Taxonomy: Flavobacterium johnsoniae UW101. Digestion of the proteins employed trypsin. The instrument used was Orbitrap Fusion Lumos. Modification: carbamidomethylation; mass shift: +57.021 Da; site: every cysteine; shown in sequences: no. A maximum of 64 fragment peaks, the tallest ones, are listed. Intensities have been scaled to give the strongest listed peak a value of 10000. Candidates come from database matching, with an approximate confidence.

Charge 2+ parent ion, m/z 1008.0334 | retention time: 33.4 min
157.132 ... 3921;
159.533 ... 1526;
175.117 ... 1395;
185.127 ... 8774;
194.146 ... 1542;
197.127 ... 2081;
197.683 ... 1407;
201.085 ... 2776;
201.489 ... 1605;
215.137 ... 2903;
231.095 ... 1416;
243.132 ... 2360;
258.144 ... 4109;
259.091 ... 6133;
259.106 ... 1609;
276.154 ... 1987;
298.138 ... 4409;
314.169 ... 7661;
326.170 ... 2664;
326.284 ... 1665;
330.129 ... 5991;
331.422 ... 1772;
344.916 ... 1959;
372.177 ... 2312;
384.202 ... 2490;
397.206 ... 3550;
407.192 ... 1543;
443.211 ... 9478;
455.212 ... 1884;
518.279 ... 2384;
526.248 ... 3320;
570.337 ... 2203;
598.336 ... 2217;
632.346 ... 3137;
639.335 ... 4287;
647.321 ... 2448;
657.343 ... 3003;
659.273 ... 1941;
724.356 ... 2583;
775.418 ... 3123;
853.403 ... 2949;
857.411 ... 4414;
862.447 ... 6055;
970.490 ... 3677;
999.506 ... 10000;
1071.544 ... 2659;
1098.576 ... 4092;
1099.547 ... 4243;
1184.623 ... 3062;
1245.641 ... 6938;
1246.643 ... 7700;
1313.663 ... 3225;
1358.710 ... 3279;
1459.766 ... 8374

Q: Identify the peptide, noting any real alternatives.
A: LAEEITIFVHSKEELEK
P(correct): 99%

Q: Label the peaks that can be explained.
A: 157.132 a2; 185.127 b2; 197.127 int. IT-H2O; 201.085 int. AE; 215.137 int. IT; 231.095 int. EE-CO; 243.132 int. EI; 258.144 y2-H2O; 259.091 int. EE; 276.154 y2; 314.169 b3; 330.129 int. AEE; 372.177 int. EEI; 384.202 int. FVH; 443.211 b4; 518.279 y4; 639.335 b6-H2O; 647.321 y5; 657.343 b6; 775.418 y6; 862.447 y7; 999.506 y8; 1098.576 y9; 1245.641 y10; 1246.643 y10 M+1; 1459.766 y12

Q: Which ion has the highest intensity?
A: At m/z 999.506 the ion is y8, which denotes the last 8 residues (HSKEELEK), charge 1+.